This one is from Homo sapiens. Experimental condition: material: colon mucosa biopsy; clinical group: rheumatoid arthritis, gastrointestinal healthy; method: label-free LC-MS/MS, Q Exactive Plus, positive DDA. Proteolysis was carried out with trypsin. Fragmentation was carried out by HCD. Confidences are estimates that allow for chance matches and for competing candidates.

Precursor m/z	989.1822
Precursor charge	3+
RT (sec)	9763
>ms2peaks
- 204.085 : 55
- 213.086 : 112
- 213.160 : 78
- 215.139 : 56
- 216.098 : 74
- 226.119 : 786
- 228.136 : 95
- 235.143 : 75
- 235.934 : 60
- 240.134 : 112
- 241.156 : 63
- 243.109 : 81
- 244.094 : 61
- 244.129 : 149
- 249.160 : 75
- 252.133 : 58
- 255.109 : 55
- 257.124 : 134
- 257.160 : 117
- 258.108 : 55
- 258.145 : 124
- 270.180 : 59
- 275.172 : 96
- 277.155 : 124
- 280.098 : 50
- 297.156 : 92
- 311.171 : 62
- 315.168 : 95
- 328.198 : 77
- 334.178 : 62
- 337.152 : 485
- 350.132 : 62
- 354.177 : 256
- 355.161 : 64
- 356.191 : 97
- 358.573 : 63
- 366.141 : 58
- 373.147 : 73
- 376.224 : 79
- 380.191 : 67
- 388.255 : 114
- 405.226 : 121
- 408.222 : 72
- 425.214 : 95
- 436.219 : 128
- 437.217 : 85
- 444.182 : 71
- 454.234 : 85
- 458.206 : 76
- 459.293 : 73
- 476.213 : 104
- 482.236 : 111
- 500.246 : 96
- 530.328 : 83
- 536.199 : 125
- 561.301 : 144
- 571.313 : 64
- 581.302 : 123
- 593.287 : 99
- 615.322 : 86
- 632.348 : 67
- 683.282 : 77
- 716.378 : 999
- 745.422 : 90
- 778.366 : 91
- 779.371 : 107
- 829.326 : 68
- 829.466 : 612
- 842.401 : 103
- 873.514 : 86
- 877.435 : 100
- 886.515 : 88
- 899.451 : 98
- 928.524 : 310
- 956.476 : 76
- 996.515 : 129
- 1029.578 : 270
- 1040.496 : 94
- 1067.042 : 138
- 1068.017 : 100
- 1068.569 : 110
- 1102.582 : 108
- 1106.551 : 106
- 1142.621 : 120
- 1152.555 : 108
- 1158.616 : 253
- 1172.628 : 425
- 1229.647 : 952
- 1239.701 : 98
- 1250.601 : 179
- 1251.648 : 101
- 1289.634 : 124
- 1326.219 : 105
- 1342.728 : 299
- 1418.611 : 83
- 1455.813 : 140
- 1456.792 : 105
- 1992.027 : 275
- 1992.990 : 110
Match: GSVAGGAVYLVYDQ[Deamidated]ELLGPSDKSQAALQK (confidence 80%) / GSVAGGAVYLVYDQELLGPSDKSQAALQK via the M+1 peak (confidence 20%)
The extra dalton could be deamidation or an isotope peak.
Organism: Homo sapiens
Peak labels under the best match:
- b3-H2O, 226.119
- int. VAG, 228.136
- b3, 244.129
- int. AGGA, 257.124
- y2-H2O, 257.160
- y2-NH3, 258.145
- y2, 275.172
- b4-H2O, 297.156
- b4, 315.168
- int. AVY, 334.178
- b5-H2O, 354.177
- int. VYL, 376.224
- y3, 388.255
- y4, 459.293
- b7-H2O, 482.236
- b7, 500.246
- y5, 530.328
- b8-H2O, 581.302
- y12²⁺, 615.322
- y7, 745.422
- y8, 873.514
- y18²⁺, 996.515
- y20²⁺, 1102.582
- y11, 1172.628
- y12, 1229.647
- b26²⁺, 1289.634
- y13, 1342.728
- y14, 1455.813